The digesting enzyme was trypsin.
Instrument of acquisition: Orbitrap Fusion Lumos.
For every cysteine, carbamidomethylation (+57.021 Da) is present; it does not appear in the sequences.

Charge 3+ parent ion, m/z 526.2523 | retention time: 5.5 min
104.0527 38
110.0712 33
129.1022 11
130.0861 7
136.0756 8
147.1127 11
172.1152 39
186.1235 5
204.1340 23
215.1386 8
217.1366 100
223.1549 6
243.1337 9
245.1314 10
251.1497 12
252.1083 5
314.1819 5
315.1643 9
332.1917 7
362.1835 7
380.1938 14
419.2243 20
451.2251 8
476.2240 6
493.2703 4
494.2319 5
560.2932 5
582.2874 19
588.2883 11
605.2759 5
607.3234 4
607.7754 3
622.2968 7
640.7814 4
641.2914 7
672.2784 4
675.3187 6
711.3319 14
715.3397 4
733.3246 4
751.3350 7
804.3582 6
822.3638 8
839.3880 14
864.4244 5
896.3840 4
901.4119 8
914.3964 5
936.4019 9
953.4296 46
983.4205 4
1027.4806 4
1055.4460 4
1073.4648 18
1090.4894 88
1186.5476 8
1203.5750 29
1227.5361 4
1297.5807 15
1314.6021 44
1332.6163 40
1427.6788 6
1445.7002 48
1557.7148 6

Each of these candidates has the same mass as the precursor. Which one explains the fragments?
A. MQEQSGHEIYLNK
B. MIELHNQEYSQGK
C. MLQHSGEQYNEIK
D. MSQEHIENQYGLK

Choice B, MIELHNQEYSQGK.

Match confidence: confident
Identified fragments:
  147.1127 y1
  204.1340 y2
  332.1917 y3
  419.2243 y4
  582.2874 y5
  711.3319 y6
  839.3880 y7
  953.4296 y8
  1090.4894 y9
  1203.5750 y10
  1332.6163 y11
  1445.7002 y12
  245.1314 b2
  129.1022 y1-H2O
  130.0861 y1-NH3
  186.1235 y2-H2O
  314.1819 y3-H2O
  315.1643 y3-NH3
  822.3638 y7-NH3
  936.4019 y8-NH3
  1073.4648 y9-NH3
  1186.5476 y10-NH3
  1314.6021 y11-H2O
  1427.6788 y12-H2O
  1227.5361 b10-H2O
  217.1366 a2
  215.1386 int(IE-CO)
  223.1549 int(LH-CO)
  243.1337 int(IE)
  251.1497 int(LH)
  252.1083 int(HN)
  362.1835 int(ELH-H2O)
  380.1938 int(ELH)
  494.2319 int(ELHN)
  104.0527 imm. M
  110.0712 imm. H
  136.0756 imm. Y